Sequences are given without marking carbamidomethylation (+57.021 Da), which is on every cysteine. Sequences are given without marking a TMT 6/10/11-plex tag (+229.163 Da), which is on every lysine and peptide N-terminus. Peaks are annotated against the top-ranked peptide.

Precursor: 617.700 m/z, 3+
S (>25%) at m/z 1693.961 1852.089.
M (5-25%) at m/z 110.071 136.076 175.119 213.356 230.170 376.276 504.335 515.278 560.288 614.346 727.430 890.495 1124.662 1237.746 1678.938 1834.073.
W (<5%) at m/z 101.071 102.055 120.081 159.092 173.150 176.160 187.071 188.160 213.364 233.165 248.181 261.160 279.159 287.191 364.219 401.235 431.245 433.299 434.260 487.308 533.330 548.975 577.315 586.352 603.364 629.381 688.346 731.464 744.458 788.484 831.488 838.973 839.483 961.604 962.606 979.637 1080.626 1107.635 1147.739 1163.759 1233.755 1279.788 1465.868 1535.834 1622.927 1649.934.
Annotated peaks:
| m/z | ion |
|---|---|
| 101.071 | Q immonium |
| 136.076 | Y immonium |
| 175.119 | y1 |
| 230.170 | cleaved tag |
| 287.191 | b1 |
| 401.235 | b2 |
| 515.278 | b3 |
| 586.352 | a4 |
| 614.346 | b4 |
| 727.430 | b5 |
| 744.458 | y4-NH3 |
| 831.488 | y5-NH3 |
| 890.495 | b6 |
| 961.604 | y6 |
| 1107.635 | y7-NH3 |
| 1124.662 | y7 |
| 1237.746 | y8 |
Possible peptides:
  GNNVLYISTQKR (0.99)
Modifications: only the fixed ones | Share of listed intensity explained: 28% | Bond coverage: 7 of 11 | Protein: U6 snRNA-associated Sm-like protein LSm6 (LSM6, P62312) | Protein positions: 67-78 | Neutral mass: 1850.078 Da

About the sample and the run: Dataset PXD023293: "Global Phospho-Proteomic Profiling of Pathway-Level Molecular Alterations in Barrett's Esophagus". Origin (species): Homo sapiens. Recorded for this sample: material: esophageal biopsy; multiplexed: Barrett's esophagus, paired adjacent normal and non-Barrett's control biopsies. Proteolysis: trypsin. The instrument in this experiment was Q Exactive HF-X. Fragments with a clear isotope pattern were recalculated as singly charged ions.